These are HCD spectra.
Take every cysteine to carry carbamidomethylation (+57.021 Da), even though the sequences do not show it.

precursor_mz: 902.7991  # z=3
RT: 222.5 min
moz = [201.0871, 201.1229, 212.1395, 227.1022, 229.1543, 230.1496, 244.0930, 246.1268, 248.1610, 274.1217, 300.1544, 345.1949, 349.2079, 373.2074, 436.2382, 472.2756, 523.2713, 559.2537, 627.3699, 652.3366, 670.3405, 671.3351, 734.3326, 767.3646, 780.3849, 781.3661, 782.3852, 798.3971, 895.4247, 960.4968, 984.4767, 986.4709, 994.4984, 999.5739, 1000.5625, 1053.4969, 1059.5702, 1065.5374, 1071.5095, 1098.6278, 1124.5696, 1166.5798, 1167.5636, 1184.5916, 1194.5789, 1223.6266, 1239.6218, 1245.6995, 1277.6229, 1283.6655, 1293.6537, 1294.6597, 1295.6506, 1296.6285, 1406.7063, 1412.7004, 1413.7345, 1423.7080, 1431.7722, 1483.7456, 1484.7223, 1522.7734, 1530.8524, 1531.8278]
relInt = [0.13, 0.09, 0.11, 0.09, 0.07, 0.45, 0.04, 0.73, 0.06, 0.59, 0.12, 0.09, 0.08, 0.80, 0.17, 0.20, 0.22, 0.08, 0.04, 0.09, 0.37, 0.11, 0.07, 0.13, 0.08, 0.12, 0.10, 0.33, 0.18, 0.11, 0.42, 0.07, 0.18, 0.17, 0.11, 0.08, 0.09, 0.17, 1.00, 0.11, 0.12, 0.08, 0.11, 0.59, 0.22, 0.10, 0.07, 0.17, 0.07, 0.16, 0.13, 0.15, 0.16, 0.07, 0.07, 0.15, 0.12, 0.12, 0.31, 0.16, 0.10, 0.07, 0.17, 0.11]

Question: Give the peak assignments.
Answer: internal-AE at 201.0871, internal-LS at 201.1229, b2-H2O at 212.1395, b2 at 230.1496, internal-DQ at 244.0930, y2 at 248.1610, internal-VAE at 300.1544, y3 at 349.2079, y4 at 436.2382, y5 at 523.2713, y6-H2O at 652.3366, y6 at 670.3405, y7-H2O at 780.3849, y7-NH3 at 781.3661, y7 at 798.3971, y8 at 984.4767, y9-H2O at 1053.4969, y9 at 1071.5095, b10 at 1124.5696, y10-H2O at 1166.5798, y10-NH3 at 1167.5636, y10 at 1184.5916, b11 at 1223.6266, y11 at 1283.6655, b13-NH3 at 1406.7063, y12 at 1412.7004, b13 at 1423.7080, y13 at 1483.7456, b14 at 1522.7734

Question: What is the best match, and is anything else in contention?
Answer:
#1 TKPPIGTWDQVAEVLSWQFSSTTK (high, 99%)

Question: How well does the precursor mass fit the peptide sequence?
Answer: The m/z should be 902.7973 in theory, so the error is +2.0 ppm.

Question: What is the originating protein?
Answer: Signal transducer and activator of transcription 3 (STAT3, P40763), residues 494 to 517.

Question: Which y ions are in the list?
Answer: y2, y3, y4, y5, y6, y7, y8, y9, y10, y11, y12 and y13.